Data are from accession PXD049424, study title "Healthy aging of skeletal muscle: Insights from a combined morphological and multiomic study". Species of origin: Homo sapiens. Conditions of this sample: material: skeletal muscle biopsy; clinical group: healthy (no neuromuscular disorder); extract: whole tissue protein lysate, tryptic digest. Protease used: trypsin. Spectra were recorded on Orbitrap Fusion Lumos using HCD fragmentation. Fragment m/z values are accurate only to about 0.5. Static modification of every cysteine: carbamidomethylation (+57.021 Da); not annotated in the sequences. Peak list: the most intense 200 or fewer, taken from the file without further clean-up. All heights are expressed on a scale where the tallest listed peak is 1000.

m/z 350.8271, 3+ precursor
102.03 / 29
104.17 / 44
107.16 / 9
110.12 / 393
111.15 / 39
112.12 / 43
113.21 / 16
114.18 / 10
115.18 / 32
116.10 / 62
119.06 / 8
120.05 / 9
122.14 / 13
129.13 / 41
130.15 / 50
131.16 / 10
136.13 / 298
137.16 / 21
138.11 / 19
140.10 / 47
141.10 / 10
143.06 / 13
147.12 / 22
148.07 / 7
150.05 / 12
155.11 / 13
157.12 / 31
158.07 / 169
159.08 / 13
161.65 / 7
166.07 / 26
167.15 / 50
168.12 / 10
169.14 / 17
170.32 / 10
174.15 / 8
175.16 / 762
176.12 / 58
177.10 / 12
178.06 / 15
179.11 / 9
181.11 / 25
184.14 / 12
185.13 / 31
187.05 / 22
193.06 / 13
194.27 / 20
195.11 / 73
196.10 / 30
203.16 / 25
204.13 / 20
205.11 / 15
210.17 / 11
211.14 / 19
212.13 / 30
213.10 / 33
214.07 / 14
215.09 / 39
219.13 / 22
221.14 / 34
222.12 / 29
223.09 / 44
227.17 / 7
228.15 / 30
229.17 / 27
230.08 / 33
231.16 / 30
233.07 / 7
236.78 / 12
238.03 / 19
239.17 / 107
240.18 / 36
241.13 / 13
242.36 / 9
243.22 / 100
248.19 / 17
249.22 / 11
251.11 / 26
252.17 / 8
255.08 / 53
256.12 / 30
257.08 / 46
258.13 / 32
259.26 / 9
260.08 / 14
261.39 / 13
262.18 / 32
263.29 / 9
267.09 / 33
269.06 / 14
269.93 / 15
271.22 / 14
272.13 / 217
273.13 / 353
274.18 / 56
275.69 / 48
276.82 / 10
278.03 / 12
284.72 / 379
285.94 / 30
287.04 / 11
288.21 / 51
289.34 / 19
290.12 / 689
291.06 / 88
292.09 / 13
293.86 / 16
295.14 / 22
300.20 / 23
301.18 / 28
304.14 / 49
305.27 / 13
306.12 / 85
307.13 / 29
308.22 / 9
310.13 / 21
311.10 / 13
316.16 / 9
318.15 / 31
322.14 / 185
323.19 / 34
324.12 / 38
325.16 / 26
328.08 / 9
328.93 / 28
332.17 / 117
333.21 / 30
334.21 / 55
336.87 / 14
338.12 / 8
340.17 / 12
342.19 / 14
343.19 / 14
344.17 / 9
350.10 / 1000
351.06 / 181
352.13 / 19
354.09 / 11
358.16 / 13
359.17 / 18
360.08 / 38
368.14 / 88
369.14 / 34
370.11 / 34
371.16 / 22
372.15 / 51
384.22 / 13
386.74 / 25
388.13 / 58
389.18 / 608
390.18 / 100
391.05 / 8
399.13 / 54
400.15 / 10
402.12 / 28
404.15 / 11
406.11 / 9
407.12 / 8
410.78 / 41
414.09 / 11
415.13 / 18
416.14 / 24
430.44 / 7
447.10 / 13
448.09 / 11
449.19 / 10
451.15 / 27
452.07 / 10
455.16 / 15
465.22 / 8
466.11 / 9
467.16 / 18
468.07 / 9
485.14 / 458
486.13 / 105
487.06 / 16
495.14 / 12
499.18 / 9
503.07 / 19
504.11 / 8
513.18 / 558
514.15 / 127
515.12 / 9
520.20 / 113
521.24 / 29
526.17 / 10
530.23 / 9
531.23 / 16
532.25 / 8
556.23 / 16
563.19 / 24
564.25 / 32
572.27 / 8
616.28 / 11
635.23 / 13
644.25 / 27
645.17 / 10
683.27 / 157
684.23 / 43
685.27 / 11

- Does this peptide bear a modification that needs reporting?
  No, there is none to report.

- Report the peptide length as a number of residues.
  Its length is 8 residues.

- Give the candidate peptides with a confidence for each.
  ETHYMVDR
Confidence in the match: 99%
Not ruled out: -

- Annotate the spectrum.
  110.12 Imm-H
116.10 b2 2+
136.13 Imm-Y
158.07 y1-NH3
175.16 y1
195.11 y3 2+
272.13 y2-H2O
273.13 y2-NH3
290.12 y2
368.14 b3
389.18 y3
390.18 y3 13C
513.18 b4-H2O
514.15 b4-H2O 13C
520.20 y4
521.24 y4 13C
531.23 b4
683.27 y5
684.23 y5 13C

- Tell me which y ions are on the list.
  y1, y2, y3, y4 and y5.

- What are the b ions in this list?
  b2, b3 and b4.